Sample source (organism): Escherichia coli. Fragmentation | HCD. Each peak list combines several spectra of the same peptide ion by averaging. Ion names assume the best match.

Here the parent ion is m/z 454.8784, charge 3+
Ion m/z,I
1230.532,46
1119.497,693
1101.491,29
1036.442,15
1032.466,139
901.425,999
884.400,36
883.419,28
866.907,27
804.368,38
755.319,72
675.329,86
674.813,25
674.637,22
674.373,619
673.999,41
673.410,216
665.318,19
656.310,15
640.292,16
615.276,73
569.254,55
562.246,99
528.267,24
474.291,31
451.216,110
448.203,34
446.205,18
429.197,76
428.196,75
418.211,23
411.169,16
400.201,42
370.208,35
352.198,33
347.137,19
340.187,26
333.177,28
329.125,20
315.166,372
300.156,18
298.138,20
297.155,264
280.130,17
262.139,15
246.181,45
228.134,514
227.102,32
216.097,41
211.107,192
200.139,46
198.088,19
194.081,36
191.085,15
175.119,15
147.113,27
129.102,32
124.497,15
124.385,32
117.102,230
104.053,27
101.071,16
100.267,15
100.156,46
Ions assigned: 147.113 -> y1; 262.139 -> y2; 333.177 -> y3; 448.203 -> y4; 562.246 -> y5; 675.329 -> y6; 804.368 -> y7; 901.425 -> y8; 451.216 -> y8²⁺; 228.134 -> b2; 315.166 -> b3; 1101.491 -> b10; 129.102 -> y1-H2O; 883.419 -> y8-H2O; 884.400 -> y8-NH3; 211.107 -> b2-NH3; 297.155 -> b3-H2O; 298.138 -> b3-NH3; 200.139 -> a2; 198.088 -> int. QS-H2O; 216.097 -> int. QS; 227.102 -> int. PE; 340.187 -> int. PEI; 569.254 -> int. PEIND; 640.292 -> int. PEINDA; 101.071 -> imm. Q; 104.053 -> imm. M
Suggested sequence: VQSM[+15.9949]PEINDADK (0.99)
Elemental formula: C55H91N15O23S
Share of listed intensity explained: 52%
Bond coverage: 10 of 11
Source protein: Outer membrane protein assembly factor BamA (bamA, P0A940)
Residues: 322-333
Order taken from the database: V1-Q2